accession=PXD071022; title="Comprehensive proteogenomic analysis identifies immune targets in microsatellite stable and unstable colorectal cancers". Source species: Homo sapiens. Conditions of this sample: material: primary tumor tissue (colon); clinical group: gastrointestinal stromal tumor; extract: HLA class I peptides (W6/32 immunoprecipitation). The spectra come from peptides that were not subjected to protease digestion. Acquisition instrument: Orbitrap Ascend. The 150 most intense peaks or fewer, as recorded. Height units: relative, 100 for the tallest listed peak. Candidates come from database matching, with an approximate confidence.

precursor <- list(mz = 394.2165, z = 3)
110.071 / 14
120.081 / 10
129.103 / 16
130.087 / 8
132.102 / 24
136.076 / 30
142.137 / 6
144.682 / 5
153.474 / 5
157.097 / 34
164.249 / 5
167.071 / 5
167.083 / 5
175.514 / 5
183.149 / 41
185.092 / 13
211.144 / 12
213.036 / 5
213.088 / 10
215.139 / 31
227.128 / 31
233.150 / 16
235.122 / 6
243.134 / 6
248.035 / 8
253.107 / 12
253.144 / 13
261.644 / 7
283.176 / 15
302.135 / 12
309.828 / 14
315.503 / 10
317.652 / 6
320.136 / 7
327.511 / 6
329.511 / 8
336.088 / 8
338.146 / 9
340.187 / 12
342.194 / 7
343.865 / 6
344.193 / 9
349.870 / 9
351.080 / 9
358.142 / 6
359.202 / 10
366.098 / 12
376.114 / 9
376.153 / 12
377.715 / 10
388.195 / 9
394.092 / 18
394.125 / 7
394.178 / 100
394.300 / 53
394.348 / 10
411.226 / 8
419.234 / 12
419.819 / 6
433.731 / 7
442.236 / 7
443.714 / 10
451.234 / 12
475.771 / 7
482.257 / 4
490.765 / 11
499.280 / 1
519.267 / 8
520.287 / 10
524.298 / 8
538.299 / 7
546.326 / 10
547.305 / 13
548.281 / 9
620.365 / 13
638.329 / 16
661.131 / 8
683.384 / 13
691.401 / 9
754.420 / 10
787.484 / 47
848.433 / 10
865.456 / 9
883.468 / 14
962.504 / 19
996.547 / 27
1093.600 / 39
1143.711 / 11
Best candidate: SPLEAHKANTL [very strong, 99%]
Precursor mass error: +2.4 ppm | Backbone bonds with an ion: 8 of 10 | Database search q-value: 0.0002 | Measured neutral mass: 1179.628 Da | Order not shown by the fragments: K7-N9
Matched peaks:
132.102: y1+
233.150: y2+
546.326: y5+
683.384: y6+
342.194: y6++
754.420: y7+
377.715: y7++
883.468: y8+
442.236: y8++
996.547: y9+
1093.600: y10+
547.305: y10++
185.092: b2+
215.139: y2-H2O+
865.456: y8-H2O+
538.299: y10-H2O++
167.083: b2-H2O+
157.097: a2+
320.136: internal EAH-H2O
338.146: internal EAH
340.187: internal PLE
411.226: internal PLEA
451.234: internal LEAH
548.281: internal PLEAH
110.071: immonium H